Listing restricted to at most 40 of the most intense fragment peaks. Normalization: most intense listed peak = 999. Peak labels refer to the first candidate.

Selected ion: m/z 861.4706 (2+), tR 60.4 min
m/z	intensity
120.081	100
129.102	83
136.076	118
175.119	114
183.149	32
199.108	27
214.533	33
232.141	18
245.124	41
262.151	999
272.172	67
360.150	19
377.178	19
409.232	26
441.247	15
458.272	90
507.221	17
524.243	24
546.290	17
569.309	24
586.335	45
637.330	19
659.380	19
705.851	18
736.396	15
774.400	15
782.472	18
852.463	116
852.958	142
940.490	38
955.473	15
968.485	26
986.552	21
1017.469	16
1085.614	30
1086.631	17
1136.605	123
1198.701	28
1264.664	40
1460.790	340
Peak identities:
mz,ion
175.119,y1
262.151,y2
377.178,y3
524.243,y4
637.330,y5
736.396,y6
940.490,y8
1136.605,y10
1264.664,y11
458.272,b4
586.335,b5
986.552,b9
1085.614,b10
1198.701,b11
1460.790,b13
774.400,b14^2+
245.124,y2-NH3
360.150,y3-NH3
507.221,y4-NH3
441.247,b4-NH3
569.309,b5-NH3
852.463,precursor-H2O^2+
852.958,precursor-NH3^2+
120.081,imm F
Peptide call: LTSRQPVGFVIFDSR
Conf.: high, 99%
PTMs: none; Calculated mass: 1720.9261 Da; Share of listed intensity explained: 82%; Organism: Mus musculus; Neutral mass: 1720.927 Da; Order not shown by the fragments: L1-R4, P6-V7, G8-F9

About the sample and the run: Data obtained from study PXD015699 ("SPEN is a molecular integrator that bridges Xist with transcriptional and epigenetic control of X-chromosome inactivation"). The material is from Mus musculus. The sample: material: nuclear extract; extract: GFP-trap immunoprecipitate. Digest: trypsin. Acquisition: HCD on Q Exactive HF-X.